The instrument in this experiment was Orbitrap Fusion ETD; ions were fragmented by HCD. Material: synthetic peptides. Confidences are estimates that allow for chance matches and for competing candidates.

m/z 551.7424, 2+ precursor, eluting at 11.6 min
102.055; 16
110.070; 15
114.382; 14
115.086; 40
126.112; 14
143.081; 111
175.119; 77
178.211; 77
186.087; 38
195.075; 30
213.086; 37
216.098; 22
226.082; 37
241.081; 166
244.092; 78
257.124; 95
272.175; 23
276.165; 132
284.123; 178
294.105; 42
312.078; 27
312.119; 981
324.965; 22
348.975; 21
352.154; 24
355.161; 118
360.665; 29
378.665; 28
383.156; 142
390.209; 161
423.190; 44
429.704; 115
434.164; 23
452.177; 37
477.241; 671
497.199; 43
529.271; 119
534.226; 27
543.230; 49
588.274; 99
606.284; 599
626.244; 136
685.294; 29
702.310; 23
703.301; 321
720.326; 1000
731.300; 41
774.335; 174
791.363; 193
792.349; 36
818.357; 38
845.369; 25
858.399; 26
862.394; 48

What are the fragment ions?
175.119	y_1 +R
276.165	y_2 +T
390.209	y_3 +N
477.241	y_4 +S
606.284	y_5 +E
720.326	y_6 +N
360.665	y_6^2+
791.363	y_7 +A
862.394	y_8 +A
241.081	b_2 +(-17.03)-QE
312.119	b_3 +A
383.156	b_4 +A
497.199	b_5 +N
626.244	b_6 +E
588.274	y_5-18
702.310	y_6-18
703.301	y_6-17
352.154	y_6-17^2+
774.335	y_7-17
845.369	y_8-17
423.190	y_8-17^2+
294.105	b_3-18
213.086	a_2
284.123	a_3
355.161	a_4
543.230	parent-17^2+
115.086	AA-28 internal
143.081	AA internal
186.087	AN internal
216.098	NT internal
226.082	NE-18 internal
244.092	NE internal
257.124	AAN internal
102.055	imm. E

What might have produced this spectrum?
(-17.03)-QEAANESNTR
Chance of being right: 0.99